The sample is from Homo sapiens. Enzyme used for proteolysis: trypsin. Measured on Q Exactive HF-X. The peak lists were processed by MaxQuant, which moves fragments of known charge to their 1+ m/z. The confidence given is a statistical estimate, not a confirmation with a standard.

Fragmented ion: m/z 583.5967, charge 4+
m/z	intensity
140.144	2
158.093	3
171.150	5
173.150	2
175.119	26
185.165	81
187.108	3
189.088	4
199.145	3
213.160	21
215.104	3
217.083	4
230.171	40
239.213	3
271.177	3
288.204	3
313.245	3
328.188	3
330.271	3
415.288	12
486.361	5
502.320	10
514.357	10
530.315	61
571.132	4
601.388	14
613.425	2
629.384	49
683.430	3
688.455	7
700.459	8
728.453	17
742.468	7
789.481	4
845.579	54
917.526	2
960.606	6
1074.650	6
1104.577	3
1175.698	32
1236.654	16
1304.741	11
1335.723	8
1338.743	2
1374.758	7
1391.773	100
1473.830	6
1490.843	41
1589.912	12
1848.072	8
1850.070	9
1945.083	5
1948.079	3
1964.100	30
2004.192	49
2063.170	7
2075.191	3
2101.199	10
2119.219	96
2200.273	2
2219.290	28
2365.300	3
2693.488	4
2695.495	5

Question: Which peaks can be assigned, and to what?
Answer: {"175.119": "y1", "288.204": "y2", "845.579": "y5", "960.606": "y6", "1074.650": "y7", "1175.698": "y8", "1304.741": "y9", "1391.773": "y10", "1490.843": "y11", "1589.912": "y12", "2004.192": "y14", "2119.219": "y15", "213.160": "b2", "328.188": "b3", "742.468": "b5", "158.093": "y1-17", "271.177": "y2-17", "1374.758": "y10-17", "2101.199": "y15-18", "2200.273": "y16-18", "185.165": "a2", "171.150": "int VV-28", "187.108": "int VS", "189.088": "int SE-28", "199.145": "int VV", "215.104": "int VD", "217.083": "int SE", "415.288": "int GK(tmt)", "514.357": "int GK(tmt)V", "530.315": "int DGK(tmt)", "613.425": "int GK(tmt)VV", "629.384": "int VDGK(tmt)", "230.171": "tag ion"}

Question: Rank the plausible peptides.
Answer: {"IVDGK(tmt)VVSETNDTK(tmt)VLR": "99%"}

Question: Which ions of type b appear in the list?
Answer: b2, b3 and b5.

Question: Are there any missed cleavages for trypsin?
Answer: 2 altogether: after K5 and K14.

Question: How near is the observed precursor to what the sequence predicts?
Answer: The error is +0.1 ppm, given a calculated m/z of 583.5967.

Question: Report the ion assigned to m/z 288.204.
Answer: It is y2 at m/z 288.204: the last 2 residues (LR), charge 1+.